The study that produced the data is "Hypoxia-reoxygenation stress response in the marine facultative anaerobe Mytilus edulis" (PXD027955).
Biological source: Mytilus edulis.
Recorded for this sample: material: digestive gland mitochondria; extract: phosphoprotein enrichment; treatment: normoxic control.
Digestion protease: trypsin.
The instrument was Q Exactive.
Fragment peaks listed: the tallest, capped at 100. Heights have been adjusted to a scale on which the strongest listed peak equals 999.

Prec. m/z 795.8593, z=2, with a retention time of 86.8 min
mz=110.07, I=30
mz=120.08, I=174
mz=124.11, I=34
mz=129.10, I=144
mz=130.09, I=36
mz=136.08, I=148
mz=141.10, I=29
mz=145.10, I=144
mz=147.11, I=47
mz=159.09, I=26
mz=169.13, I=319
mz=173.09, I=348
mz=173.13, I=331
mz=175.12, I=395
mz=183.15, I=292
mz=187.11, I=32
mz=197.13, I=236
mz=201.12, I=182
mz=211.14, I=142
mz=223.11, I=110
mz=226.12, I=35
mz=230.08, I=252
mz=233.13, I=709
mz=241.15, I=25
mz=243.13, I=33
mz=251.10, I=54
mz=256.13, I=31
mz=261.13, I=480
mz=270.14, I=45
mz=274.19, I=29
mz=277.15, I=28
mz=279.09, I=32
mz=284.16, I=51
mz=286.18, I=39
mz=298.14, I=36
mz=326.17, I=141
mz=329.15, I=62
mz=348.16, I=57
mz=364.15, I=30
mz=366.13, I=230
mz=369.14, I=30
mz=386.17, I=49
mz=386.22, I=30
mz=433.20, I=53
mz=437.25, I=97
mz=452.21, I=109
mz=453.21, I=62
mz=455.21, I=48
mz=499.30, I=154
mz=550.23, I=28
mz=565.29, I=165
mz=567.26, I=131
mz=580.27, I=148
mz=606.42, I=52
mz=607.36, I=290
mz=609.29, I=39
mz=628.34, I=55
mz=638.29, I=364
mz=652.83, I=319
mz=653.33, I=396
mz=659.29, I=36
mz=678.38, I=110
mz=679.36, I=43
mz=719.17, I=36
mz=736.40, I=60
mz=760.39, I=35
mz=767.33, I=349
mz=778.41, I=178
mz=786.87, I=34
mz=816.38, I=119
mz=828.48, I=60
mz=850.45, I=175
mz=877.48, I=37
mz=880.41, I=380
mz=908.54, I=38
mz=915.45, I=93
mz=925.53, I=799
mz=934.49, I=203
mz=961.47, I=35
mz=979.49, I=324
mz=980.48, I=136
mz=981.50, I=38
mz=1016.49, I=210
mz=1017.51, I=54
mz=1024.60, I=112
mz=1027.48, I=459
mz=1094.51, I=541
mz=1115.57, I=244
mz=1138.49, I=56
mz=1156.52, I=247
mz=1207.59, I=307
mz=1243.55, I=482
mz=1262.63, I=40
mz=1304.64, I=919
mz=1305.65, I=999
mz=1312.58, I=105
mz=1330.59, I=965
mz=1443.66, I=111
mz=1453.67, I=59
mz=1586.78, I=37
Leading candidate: M(ox)LSSEFLEANYDR (prob. 0.99)
PTMs: oxidation on M1
Molecular formula: C68H103N17O25S
Monoisotopic mass: 1589.7032 Da
Mass error: +0.5 ppm
Intensity explained: 35%
Cleavages seen: 11 of 12
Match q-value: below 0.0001
Organism: Mytilus edulis
Residues the ladder does not order: Y11-D12
Identified fragments: 1330.59 (y11); 233.13 (a2); 1243.55 (y10); 261.13 (b2); 1027.48 (y8); 175.12 (y1); 880.41 (y7); 638.29 (y5); 767.33 (y6); 1156.52 (y9); 197.13 (b2-CH4SO); 120.08 (imm. F); 136.08 (imm. Y); 567.26 (y4); 1443.66 (y12); 1312.58 (y11-H2O); 453.21 (y3); 348.16 (b3); 1138.49 (b10); 284.16 (b3-CH4SO); 760.39 (b7-CH4SO); 364.15 (SEF internal); 550.23 (y4-NH3)
Another precursor seems to contribute: TAIPLDENEGIYVR (2+, m/z 795.41): 173.09 (b2); 274.19 (y2); 286.18 (b3); 437.25 (y3); 607.36 (y5); 736.40 (y6); 1094.51 (y9); 1207.59 (y10); 1304.64 (y11)